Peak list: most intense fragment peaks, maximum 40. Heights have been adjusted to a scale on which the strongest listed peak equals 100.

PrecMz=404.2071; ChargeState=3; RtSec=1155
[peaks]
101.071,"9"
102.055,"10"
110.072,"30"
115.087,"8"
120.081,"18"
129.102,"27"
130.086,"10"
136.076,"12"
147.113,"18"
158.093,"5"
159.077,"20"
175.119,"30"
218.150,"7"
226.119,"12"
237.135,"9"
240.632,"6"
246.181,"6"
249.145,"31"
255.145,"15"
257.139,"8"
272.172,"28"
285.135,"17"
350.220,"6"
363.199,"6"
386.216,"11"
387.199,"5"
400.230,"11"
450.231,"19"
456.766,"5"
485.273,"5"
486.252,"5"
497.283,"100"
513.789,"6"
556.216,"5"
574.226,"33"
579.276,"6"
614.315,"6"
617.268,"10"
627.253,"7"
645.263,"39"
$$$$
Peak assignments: 101.071 immonium Q, 102.055 immonium E, 120.081 immonium F, 158.093 y_1-17, 175.119 y_1, 363.199 y_3, 450.231 y_4, 485.273 b_4, 579.276 y_5
Sequence: IKQDFESSTR
Match confidence: probable, 90%
Competing matches: none in contention
PTMs: none
Calculated monoisotopic mass: 1209.5990 Da
Precursor error: +0.4 ppm
Explained intensity: 18%
Backbone bonds with an ion: 5 of 9
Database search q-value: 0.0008
Protein: DNA helicase B (Helb, Q6NVF4)
Residues: 797-806
Neutral mass: 1209.599 Da
Stretches of unproven order: I1-D4, S8-T9
Further peaks fit a co-eluting peptide: HFSSDAAPQPR [z=3] - 272.172 y_2, 285.135 b_2, 400.230 y_3, 497.283 y_4, 574.226 b_5, 645.263 b_6

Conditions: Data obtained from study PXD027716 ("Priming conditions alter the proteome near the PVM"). The sample was sourced from Mus musculus. Conditions of this sample: strain: T. gondii ME49 expressing GFP and luciferase; material: bone marrow-derived dendritic cells; treatment: Toxoplasma gondii infection; time: 2 h post-infection. Enzymatic digestion was performed using trypsin. Recorded with HCD fragmentation (instrument: Q Exactive HF).